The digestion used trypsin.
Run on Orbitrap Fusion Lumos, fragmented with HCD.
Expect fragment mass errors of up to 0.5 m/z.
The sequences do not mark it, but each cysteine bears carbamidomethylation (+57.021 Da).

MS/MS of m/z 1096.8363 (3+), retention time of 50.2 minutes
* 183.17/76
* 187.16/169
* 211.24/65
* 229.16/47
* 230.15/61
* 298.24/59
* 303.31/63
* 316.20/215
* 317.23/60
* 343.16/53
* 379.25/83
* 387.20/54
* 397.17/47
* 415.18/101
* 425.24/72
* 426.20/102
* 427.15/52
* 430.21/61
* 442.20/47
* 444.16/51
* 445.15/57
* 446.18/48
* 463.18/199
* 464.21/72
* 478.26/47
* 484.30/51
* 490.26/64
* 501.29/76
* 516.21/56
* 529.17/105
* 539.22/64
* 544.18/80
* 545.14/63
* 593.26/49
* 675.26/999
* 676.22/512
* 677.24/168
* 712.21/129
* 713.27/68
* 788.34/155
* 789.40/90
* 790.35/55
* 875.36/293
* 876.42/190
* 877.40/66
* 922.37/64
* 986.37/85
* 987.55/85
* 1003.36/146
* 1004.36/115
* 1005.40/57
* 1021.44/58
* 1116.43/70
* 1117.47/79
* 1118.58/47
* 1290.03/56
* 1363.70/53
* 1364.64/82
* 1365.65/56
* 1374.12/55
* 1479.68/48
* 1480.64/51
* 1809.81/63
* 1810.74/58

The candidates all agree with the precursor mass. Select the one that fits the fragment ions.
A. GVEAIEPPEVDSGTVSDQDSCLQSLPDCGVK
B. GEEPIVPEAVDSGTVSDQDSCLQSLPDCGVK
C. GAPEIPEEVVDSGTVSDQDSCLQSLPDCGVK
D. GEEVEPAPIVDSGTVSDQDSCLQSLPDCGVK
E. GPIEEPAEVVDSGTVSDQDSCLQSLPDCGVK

It's D: GEEVEPAPIVDSGTVSDQDSCLQSLPDCGVK. Matched fragment ions of the b and y series: 13 for A, 15 for B, 13 for C, 18 for D and 14 for E.

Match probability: 99%
Identified fragments:
  187.16 b2+
  229.16 y2-NH3+
  316.20 b3+
  387.20 a4+
  397.17 b4-H2O+
  415.18 b4+
  445.15 y4-H2O+
  463.18 y4+
  464.21 y4+ 13C
  516.21 a5+
  544.18 b5+
  675.26 y6+
  676.22 y6+ 13C
  712.21 b7+
  713.27 b7+ 13C
  788.34 y7+
  789.40 y7+ 13C
  875.36 y8+
  876.42 y8+ 13C
  922.37 b9+
  986.37 y9-NH3+
  1003.36 y9+
  1004.36 y9+ 13C
  1021.44 b10+
  1116.43 y10+
  1480.64 b15+